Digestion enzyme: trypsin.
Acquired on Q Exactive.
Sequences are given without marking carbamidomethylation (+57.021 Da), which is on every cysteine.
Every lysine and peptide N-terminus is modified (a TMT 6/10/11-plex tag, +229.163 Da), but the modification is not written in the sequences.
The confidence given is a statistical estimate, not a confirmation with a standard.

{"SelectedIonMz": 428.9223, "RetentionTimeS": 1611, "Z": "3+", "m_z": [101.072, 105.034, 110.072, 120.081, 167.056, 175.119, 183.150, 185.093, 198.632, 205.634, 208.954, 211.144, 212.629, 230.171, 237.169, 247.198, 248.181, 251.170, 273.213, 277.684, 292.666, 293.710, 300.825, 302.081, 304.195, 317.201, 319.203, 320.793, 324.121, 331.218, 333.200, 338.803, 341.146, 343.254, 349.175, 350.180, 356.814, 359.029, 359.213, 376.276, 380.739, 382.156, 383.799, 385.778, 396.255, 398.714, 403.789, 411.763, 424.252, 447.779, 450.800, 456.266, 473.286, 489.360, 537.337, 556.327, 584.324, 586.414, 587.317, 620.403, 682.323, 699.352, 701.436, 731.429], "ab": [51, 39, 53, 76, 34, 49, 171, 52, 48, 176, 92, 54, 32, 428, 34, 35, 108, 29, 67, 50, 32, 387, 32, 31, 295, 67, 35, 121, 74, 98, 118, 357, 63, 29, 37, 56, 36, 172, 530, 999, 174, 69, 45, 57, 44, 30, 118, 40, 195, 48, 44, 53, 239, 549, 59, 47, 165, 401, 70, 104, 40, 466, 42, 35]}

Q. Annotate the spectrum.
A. 101.072 -> Q immonium | 183.150 -> int PL-CO | 211.144 -> int PL | 230.171 -> whole tag | 293.710 -> y3++ | 331.218 -> a1 | 341.146 -> int PQD | 359.213 -> b1 | 376.276 -> y1 | 456.266 -> b2 | 489.360 -> y2 | 556.327 -> a3 | 584.324 -> b3 | 586.414 -> y3 | 682.323 -> b4-NH3 | 699.352 -> b4 | 701.436 -> y4

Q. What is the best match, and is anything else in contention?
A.
- EPQDPLK | very high, 98%

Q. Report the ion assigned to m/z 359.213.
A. Assignment for m/z 359.213: b1, i.e. the first residue (E), charge 1+.

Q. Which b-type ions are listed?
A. b1, b2, b3 and b4.

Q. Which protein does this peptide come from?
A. Protein bassoon (Bsn, O88737), residues 1360 to 1366.